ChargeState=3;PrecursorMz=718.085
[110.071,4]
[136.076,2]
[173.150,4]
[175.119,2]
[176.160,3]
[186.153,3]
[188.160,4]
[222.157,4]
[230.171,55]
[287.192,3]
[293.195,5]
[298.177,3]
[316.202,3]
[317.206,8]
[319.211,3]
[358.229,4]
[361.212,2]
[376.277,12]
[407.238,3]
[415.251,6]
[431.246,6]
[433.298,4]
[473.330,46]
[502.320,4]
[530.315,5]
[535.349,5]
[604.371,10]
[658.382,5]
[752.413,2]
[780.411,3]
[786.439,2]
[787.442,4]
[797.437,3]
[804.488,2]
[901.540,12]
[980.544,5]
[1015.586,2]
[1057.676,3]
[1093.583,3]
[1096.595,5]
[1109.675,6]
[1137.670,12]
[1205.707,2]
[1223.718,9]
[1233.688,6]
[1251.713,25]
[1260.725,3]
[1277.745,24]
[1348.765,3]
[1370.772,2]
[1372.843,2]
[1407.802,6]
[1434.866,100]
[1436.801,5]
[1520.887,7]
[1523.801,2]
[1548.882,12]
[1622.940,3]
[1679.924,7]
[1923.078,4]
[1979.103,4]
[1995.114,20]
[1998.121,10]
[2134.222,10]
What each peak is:
| m/z | ion |
|---|---|
| 376.277 | y1 +K(+229.16) |
| 473.330 | y2 +P |
| 604.371 | y3 +M |
| 804.488 | y5 +SL |
| 901.540 | y6 +P |
| 1015.586 | y7 +N |
| 1372.843 | y8 +K(+229.16) |
| 1622.940 | y10 +SY |
| 317.206 | b1 +(+229.16)-S |
| 431.246 | b2 +N |
| 530.315 | b3 +V |
| 780.411 | b5 +SY |
| 1137.670 | b6 +K(+229.16) |
| 1251.713 | b7 +N |
| 1348.765 | b8 +P |
| 1548.882 | b10 +SL |
| 1679.924 | b11 +M |
| 502.320 | a3 |
| 752.413 | a5 |
| 1109.675 | a6 |
| 1223.718 | a7 |
| 1520.887 | a10 |
| 298.177 | PSL internal |
| 136.076 | imm(Y) |
| 230.171 | cleaved tag |
Top candidate: (+229.16)-SNVSYK(+229.16)NPSLMPK(+229.16) - 0.99
Calculated monoisotopic mass: 2151.2330 Da; Intensity explained: 47%; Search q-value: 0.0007; Order not fixed by the main ion series: S4-Y5, S9-L10

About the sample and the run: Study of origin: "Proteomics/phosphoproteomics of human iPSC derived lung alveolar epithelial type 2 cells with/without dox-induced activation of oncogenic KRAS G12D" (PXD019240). The origin of the sample is Homo sapiens. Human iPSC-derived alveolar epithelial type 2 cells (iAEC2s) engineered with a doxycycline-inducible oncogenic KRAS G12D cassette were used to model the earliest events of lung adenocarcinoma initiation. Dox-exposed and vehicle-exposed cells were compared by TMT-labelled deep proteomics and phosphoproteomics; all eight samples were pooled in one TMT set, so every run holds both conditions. Experimental condition: strain: iPSC line with NKX2-1 GFP and SFTPC tdTomato reporters; material: iPSC-derived alveolar epithelial type 2 cells; genotype: doxycycline-inducible KRAS G12D in AAVS1; extract: whole proteome; tmt mix: doxycycline vs vehicle. Peptides were produced with trypsin as the protease. Spectra from Q Exactive HF-X. Multiply charged fragments may be listed at their singly charged m/z, since the data were charge-deconvoluted.